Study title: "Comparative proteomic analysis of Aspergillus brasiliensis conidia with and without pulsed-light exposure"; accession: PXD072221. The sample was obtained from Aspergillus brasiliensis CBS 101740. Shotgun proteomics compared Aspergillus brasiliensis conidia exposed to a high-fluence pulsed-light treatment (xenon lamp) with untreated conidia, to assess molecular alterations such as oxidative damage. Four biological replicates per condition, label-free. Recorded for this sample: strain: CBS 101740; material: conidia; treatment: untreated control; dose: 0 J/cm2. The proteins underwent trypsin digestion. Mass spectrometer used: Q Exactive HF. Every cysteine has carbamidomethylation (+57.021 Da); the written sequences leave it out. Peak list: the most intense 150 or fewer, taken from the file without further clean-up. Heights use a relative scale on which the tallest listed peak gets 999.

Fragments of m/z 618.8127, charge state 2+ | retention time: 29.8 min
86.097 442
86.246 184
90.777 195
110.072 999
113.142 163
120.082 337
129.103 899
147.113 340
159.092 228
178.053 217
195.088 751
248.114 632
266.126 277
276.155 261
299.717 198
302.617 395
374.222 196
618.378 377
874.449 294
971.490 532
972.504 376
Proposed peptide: HGAPPPAWFEK, 0.99
Backbone bonds with an ion: 5 of 10 | Species: Aspergillus brasiliensis
Fragment matches: 110.072: Imm-H, 120.082: Imm-F, 129.103: y1-H2O, 147.113: y1, 159.092: Imm-W, 195.088: b2, 248.114: b3-H2O, 266.126: b3, 276.155: y2, 874.449: y7, 971.490: y8